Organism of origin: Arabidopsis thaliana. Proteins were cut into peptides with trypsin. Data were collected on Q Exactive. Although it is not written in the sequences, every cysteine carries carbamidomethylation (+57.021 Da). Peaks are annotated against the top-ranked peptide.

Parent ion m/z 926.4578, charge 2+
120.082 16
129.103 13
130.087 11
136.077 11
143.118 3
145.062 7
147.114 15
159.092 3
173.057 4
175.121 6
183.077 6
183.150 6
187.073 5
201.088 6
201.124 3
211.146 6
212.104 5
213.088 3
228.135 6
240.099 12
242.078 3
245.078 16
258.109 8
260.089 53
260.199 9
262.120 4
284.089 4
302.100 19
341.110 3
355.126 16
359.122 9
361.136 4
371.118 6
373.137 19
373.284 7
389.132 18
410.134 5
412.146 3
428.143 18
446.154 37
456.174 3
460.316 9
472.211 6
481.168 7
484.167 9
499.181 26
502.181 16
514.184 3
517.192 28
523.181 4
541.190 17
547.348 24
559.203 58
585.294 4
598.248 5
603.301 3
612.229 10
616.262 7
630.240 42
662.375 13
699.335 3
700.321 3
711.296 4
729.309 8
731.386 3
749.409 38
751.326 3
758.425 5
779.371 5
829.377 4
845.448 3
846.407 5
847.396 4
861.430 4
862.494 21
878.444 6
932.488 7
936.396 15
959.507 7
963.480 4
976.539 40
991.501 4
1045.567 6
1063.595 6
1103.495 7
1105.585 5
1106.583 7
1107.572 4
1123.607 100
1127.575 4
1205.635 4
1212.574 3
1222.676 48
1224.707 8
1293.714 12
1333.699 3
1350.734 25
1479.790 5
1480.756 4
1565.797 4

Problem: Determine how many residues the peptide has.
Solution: The peptide is 18 residues long.

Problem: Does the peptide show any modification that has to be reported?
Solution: Yes, it bears acetylation on the N-terminus.

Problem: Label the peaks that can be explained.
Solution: 147.114: y1, 260.199: y2, 373.284: y3, 460.316: y4, 547.348: y5, 662.375: y6, 749.409: y7, 862.494: y8, 976.539: y9, 1123.607: y10, 1222.676: y11, 1293.714: y12, 1350.734: y13, 1479.790: y14, 201.088: b2, 258.109: b3, 373.137: b4, 502.181: b5, 559.203: b6, 630.240: b7, 729.309: b8, 129.103: y1-H2O, 130.087: y1-NH3, 959.507: y9-NH3, 1106.583: y10-NH3, 1333.699: y13-NH3, 183.077: b2-H2O, 240.099: b3-H2O, 355.126: b4-H2O, 484.167: b5-H2O, 541.190: b6-H2O, 612.229: b7-H2O, 711.296: b8-H2O, 145.062: SG internal, 173.057: GD internal, 187.073: EG internal, 201.124: LS internal, 228.135: NL internal, 242.078: SGD-H2O internal, 245.078: DE internal, 260.089: SGD internal, 262.120: FN internal, 284.089: GDE-H2O internal, 302.100: GDE internal, 359.122: GDEG internal, 389.132: SGDE internal, 120.082: imm F

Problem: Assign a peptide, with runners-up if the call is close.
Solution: [+42.0106]-ASGDEGAVFNLSDSSLLK
Confidence: 0.99

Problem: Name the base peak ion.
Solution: The peak at m/z 1123.607 is the ion y10, which here means the last 10 residues (FNLSDSSLLK), charge 1+.